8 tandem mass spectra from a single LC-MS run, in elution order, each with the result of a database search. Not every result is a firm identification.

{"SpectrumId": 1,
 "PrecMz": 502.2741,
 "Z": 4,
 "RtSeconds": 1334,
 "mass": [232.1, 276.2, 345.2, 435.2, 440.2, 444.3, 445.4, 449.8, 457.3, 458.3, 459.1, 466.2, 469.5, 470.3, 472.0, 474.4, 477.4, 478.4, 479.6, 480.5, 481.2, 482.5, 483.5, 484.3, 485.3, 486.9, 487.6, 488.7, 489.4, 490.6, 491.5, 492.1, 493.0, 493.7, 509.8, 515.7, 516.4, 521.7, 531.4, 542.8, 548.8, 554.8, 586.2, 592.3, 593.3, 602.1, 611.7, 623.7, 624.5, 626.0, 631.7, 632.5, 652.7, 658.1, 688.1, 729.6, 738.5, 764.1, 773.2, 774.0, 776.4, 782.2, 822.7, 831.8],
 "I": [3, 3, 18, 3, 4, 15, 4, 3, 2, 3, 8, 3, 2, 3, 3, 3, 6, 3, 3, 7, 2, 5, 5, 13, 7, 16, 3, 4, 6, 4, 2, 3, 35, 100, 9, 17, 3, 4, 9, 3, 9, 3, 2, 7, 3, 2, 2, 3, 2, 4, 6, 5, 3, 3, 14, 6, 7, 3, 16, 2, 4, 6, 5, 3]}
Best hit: ITHQIVDRPGQ[+0.9840]QTSVIGR [possible, 50%]; ITHQIVDRPGQQ[+0.9840]TSVIGR [unlikely, 25%]; ITHQ[+0.9840]IVDRPGQQTSVIGR [unlikely, 10%]
Too few site-determining ions to place the modification firmly.
From protein: Pescadillo homolog (PES1, O00541)
Matched peaks for the leading candidate: [(232.1, "y2"), (345.2, "y3"), (444.3, "y4"), (459.1, "b12^3"), (493.0, "b13^3"), (509.8, "y14^3"), (531.4, "y5"), (632.5, "y6"), (688.1, "b12^2"), (773.2, "b14-H2O^2")]

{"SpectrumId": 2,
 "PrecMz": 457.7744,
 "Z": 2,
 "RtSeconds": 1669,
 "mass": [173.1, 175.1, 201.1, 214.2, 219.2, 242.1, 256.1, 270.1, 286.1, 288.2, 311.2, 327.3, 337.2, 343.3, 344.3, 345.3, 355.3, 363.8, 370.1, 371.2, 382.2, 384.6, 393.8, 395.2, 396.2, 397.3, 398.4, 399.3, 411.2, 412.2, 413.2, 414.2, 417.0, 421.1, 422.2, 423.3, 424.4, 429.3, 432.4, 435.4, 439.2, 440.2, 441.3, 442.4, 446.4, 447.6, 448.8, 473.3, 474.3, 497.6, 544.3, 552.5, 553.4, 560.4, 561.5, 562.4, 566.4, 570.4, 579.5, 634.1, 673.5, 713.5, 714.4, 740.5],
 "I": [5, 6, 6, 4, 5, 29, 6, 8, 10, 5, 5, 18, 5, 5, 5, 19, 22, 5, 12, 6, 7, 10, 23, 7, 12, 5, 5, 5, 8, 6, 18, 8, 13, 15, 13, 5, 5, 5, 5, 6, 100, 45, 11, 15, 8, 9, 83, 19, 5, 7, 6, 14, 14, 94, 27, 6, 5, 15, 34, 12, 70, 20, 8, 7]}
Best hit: AGILSQGLR [confident, 99%]
Cleavages seen: 7 of 8; From protein: Poly [ADP-ribose] polymerase 1 (PARP1, P09874); Order taken from the database: A1-G2
Matched peaks: [(175.1, "y1"), (214.2, "a3"), (242.1, "b3"), (288.2, "y2"), (327.3, "y3-H2O or a4"), (345.3, "y3"), (355.3, "b4"), (393.8, "y7^2"), (424.4, "b5-H2O"), (442.4, "b5"), (448.8, "precursor-H2O^2"), (473.3, "y4"), (474.3, "y4 iso1"), (560.4, "y5"), (561.5, "y5 iso1"), (570.4, "b6"), (673.5, "y6"), (740.5, "b8")]

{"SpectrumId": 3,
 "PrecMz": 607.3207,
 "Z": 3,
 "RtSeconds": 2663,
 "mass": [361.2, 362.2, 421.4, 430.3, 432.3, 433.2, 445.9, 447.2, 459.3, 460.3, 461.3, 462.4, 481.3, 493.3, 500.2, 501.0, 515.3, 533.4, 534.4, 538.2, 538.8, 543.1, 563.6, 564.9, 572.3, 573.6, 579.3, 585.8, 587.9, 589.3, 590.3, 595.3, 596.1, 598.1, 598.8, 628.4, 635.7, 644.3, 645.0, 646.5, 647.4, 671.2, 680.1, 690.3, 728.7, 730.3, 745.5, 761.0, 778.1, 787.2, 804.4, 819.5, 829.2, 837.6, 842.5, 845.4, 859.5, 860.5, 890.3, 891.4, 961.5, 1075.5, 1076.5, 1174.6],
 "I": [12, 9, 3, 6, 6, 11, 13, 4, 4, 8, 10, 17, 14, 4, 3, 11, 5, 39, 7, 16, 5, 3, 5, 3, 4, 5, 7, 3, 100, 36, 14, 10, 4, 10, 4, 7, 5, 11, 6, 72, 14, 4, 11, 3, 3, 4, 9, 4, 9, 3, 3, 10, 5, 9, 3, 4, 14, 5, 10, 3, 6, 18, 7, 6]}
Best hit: ISVM[+15.9949]GGEQ[+0.9840]AANVLATITK [confident, 98%]
Cleavages seen: 12 of 17; From protein: Methylcrotonoyl-CoA carboxylase beta chain, mitochondrial (MCCC2, Q9HCC0); Order taken from the database: I1-V3, G5-E7, I16-T17
Matched peaks: [(361.2, "y3"), (445.9, "b9^2"), (447.2, "b4"), (462.4, "y4"), (481.3, "b10^2"), (515.3, "y5-H2O"), (533.4, "y5"), (534.4, "y5 iso1"), (538.2, "b11^2"), (587.9, "b12^2"), (628.4, "y6-H2O"), (644.3, "b13^2"), (646.5, "y6"), (647.4, "y6 iso1"), (680.1, "b14^2"), (690.3, "b7"), (745.5, "y7"), (761.0, "y15^2"), (778.1, "b16-H2O^2"), (819.5, "b8"), (837.6, "b17^2"), (842.5, "y8-NH3"), (859.5, "y8"), (860.5, "y8 iso1"), (890.3, "b9"), (891.4, "b9 iso1"), (961.5, "b10"), (1075.5, "b11"), (1076.5, "b11 iso1"), (1174.6, "b12")]

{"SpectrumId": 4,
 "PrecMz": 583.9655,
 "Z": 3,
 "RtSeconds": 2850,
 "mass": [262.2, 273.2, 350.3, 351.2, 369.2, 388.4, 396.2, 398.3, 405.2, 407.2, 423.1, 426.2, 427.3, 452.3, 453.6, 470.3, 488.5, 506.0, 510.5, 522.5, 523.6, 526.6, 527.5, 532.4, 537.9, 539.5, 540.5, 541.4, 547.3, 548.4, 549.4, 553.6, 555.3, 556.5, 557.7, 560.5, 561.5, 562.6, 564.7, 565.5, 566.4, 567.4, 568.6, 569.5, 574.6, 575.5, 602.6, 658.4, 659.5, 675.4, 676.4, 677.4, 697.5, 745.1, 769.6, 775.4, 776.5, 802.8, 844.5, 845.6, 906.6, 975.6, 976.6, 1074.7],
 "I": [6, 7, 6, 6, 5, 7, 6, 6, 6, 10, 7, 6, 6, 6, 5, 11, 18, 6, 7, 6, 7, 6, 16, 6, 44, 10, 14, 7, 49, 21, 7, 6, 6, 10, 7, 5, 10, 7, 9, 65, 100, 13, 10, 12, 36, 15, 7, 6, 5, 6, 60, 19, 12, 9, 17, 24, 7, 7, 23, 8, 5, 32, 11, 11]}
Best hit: IVGDLAQFMVQ[+0.9840]N[+0.9840]GLSR [probable, 95%]
Cleavages seen: 8 of 15; From protein: Pyruvate carboxylase, mitochondrial (PC, P11498); Order taken from the database: I1-V2, G3-A6, N12-L14, S15-R16
Matched peaks: [(262.2, "y2"), (388.4, "y7^2"), (488.5, "b9^2"), (527.5, "y9^2"), (537.9, "b10^2"), (547.3, "y5"), (548.4, "y5 iso1"), (569.5, "b6"), (658.4, "y6-H2O"), (676.4, "y6"), (677.4, "y6 iso1"), (697.5, "b7"), (745.1, "b14^2"), (769.6, "y14^2"), (775.4, "y7"), (776.5, "y7 iso1"), (844.5, "b8"), (845.6, "b8 iso1"), (906.6, "y8"), (975.6, "b9"), (976.6, "b9 iso1"), (1074.7, "b10")]

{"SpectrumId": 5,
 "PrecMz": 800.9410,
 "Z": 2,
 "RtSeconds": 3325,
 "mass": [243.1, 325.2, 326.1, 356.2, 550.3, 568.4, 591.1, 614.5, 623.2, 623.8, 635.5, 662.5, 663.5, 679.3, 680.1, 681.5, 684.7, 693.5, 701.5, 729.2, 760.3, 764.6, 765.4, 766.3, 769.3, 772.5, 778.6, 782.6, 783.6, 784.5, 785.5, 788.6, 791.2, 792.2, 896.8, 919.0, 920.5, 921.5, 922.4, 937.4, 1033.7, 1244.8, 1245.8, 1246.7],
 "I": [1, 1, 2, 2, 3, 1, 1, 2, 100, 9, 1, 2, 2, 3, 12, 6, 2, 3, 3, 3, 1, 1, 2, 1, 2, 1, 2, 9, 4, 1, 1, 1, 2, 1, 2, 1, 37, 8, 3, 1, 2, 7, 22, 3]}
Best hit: ELIPN[+0.9840]IPFQM[+15.9949]LLR [probable, 85%]
Cleavages seen: 4 of 12; From protein: Pyruvate carboxylase, mitochondrial (PC, P11498); Order taken from the database: E1-L2, P4-N5, P7-R13
Matched peaks: [(356.2, "b3"), (550.3, "b5-H2O"), (568.4, "b5"), (623.2, "y10^2"), (680.1, "y11^2"), (681.5, "b6"), (920.5, "y7"), (921.5, "y7 iso1"), (1033.7, "y8"), (1245.8, "y10"), (1246.7, "y10 iso1")]

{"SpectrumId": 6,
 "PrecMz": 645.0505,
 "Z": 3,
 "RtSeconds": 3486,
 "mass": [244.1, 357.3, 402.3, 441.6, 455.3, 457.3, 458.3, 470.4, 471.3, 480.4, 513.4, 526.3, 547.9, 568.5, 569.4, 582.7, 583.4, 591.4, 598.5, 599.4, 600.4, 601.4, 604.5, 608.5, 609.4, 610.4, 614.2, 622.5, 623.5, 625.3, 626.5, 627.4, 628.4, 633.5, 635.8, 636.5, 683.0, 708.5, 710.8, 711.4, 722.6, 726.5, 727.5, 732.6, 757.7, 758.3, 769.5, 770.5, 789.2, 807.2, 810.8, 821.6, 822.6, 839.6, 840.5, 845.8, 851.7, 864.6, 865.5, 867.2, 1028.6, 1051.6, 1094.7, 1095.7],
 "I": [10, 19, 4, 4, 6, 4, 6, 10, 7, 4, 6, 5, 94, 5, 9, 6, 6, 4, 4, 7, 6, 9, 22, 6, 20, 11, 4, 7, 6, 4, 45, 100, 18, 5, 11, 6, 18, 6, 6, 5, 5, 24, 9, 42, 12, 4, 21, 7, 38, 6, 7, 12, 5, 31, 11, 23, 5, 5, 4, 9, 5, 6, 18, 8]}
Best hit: VTIAQGGVLPN[+0.9840]IQ[+0.9840]AVLLPK [probable, 95%]
Cleavages seen: 11 of 18; Order taken from the database: V1-T2, I3-Q5, P10-N11, Q13-A14, P18-K19
Matched peaks: [(244.1, "y2"), (357.3, "y3"), (470.4, "y4"), (513.4, "b5"), (526.3, "b11^2"), (547.9, "y10^2"), (569.4, "y5"), (599.4, "a7"), (604.5, "y11^2"), (609.4, "b7-H2O"), (622.5, "y6-H2O"), (627.4, "b7"), (628.4, "b7 iso1"), (708.5, "b8-H2O"), (726.5, "b8"), (727.5, "b8 iso1"), (732.6, "b15^2"), (769.5, "y7"), (770.5, "y7 iso1"), (789.2, "b16^2"), (821.6, "b9-H2O"), (822.6, "b9-H2O iso1"), (839.6, "b9"), (840.5, "b9 iso1"), (845.8, "b17^2"), (864.6, "y8-H2O"), (867.2, "y17^2"), (1051.6, "b11"), (1094.7, "y10"), (1095.7, "y10 iso1")]

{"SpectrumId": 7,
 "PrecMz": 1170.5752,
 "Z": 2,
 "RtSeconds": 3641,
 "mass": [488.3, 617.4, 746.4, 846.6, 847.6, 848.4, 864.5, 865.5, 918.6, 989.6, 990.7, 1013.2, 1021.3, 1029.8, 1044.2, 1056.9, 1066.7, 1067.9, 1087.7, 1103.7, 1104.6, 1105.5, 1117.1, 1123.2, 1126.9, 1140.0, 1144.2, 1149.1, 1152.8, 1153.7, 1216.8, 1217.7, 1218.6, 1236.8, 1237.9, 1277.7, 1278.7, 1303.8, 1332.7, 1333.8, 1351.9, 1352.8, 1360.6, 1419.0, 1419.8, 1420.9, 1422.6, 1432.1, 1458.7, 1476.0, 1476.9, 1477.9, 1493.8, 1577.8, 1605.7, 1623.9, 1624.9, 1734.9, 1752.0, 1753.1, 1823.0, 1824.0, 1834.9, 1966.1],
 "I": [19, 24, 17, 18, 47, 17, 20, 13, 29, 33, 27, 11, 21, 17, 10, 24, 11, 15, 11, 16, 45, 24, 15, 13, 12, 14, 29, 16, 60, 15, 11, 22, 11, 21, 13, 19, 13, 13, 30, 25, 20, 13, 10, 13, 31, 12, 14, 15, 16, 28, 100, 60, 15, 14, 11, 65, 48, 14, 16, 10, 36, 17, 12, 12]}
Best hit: EVAAFAQFGSDLDAATQ[+0.9840]Q[+0.9840]LLSR [confident, 98%]
Cleavages seen: 17 of 21; From protein: ATP synthase F(1) complex subunit alpha, mitochondrial (ATP5F1A, P25705); Order taken from the database: E1-V2, A4-F5, L20-R22
Matched peaks: [(488.3, "y4"), (617.4, "y5"), (746.4, "y6"), (846.6, "b8-H2O"), (847.6, "y7"), (848.4, "y7 iso1"), (864.5, "b8"), (865.5, "b8 iso1"), (918.6, "y8"), (989.6, "y9"), (1021.3, "y19^2"), (1056.9, "y20^2"), (1087.7, "y10-NH3"), (1104.6, "y10"), (1105.5, "y10 iso1"), (1217.7, "y11"), (1218.6, "y11 iso1"), (1236.8, "b12"), (1237.9, "b12 iso1"), (1332.7, "y12"), (1419.8, "y13"), (1420.9, "y13 iso1"), (1422.6, "b14"), (1476.9, "y14"), (1477.9, "y14 iso1"), (1493.8, "b15"), (1577.8, "b16-NH3"), (1623.9, "y15"), (1624.9, "y15 iso1"), (1734.9, "y16-NH3"), (1752.0, "y16"), (1753.1, "y16 iso1"), (1823.0, "y17"), (1824.0, "y17 iso1"), (1834.9, "b18-H2O"), (1966.1, "b19")]

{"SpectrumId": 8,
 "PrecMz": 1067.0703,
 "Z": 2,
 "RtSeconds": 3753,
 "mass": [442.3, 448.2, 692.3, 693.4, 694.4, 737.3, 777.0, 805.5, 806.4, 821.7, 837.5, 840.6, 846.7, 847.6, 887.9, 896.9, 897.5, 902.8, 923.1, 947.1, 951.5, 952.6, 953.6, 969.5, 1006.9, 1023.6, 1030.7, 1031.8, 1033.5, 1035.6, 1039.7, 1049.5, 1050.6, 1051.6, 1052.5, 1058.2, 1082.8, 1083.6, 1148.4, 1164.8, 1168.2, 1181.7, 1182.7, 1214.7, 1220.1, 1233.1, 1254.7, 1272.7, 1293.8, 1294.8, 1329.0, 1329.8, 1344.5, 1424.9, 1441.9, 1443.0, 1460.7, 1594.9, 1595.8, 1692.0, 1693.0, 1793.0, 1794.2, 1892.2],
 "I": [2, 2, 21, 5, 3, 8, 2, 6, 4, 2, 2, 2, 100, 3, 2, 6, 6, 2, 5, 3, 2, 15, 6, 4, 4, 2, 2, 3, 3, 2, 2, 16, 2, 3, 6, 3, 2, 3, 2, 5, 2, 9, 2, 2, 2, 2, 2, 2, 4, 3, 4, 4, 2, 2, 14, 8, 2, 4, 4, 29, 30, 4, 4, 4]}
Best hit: IQVTPPGFQ[+0.9840]LVFLPFADDK [confident, 99%]
Cleavages seen: 10 of 18; From protein: X-ray repair cross-complementing protein 6 (XRCC6, P12956); Order taken from the database: I1-Q2, P6-F8, P14-K19
Matched peaks: [(442.3, "b4"), (692.3, "y6"), (805.5, "y7"), (806.4, "y7 iso1"), (840.6, "b8"), (846.7, "y15^2"), (951.5, "b9-H2O"), (952.6, "y8"), (953.6, "y8 iso1"), (969.5, "b9"), (1033.5, "y9-H2O"), (1051.6, "y9"), (1058.2, "precursor-H2O^2"), (1082.8, "b10"), (1181.7, "b11"), (1182.7, "b11 iso1"), (1293.8, "y11"), (1294.8, "y11 iso1"), (1424.9, "b13-NH3"), (1441.9, "b13"), (1443.0, "b13 iso1"), (1594.9, "y14"), (1595.8, "y14 iso1"), (1692.0, "y15"), (1693.0, "y15 iso1"), (1793.0, "y16"), (1794.2, "y16 iso1"), (1892.2, "y17")]

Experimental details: Sample organism: Homo sapiens. The proteins had been digested by trypsin. Low-resolution MS/MS; allow 0.5 m/z on fragment masses.